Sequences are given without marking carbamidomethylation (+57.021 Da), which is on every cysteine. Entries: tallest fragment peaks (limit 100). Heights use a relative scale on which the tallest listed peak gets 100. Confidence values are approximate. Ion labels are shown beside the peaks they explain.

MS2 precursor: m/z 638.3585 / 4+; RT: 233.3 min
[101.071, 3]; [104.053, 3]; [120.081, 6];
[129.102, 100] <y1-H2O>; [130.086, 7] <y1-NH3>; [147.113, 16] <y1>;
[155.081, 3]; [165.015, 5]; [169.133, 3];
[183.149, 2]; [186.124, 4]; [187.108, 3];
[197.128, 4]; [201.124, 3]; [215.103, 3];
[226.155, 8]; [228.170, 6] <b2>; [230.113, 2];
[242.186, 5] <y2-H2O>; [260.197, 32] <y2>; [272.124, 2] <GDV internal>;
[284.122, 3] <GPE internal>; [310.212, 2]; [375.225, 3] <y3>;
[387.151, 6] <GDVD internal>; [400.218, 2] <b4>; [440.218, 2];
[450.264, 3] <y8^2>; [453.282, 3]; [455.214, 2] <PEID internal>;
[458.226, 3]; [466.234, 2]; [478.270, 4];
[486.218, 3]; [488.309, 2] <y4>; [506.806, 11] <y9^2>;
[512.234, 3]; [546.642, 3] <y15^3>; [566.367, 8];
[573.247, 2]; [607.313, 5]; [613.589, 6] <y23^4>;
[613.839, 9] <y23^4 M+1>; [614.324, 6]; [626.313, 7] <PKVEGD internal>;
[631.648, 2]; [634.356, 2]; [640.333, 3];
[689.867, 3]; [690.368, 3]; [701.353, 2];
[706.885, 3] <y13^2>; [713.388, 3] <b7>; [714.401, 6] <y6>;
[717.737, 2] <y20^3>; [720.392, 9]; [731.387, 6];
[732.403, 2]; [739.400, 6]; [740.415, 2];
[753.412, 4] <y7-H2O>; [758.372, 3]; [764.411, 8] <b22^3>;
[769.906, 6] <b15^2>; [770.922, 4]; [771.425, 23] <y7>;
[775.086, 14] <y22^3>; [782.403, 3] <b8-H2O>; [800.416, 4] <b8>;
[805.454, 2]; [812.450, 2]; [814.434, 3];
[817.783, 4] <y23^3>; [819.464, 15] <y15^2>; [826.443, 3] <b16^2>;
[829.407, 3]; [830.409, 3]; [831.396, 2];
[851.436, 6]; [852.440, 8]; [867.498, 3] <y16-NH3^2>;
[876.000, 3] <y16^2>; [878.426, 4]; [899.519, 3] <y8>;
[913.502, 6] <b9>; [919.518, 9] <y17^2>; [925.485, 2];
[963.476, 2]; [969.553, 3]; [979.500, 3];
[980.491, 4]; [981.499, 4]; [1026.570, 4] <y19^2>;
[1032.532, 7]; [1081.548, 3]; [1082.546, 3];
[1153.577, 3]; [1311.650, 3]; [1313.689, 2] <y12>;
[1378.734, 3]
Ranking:
#1 VKGDVDVSLPKVEGDLKGPEIDIK (almost certain)
PTMs: none | Error: +3.8 ppm | Intensity explained: 62% | Taxon: Homo sapiens | Measured neutral mass: 2549.405 Da

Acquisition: Organism: Homo sapiens. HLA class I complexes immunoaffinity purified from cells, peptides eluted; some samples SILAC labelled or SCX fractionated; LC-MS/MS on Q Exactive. Sample conditions: strain: HCC1937; material: cells; extract: HLA class I bound peptides (immunoprecipitation); method: Q Exactive. Fragmentation type: HCD.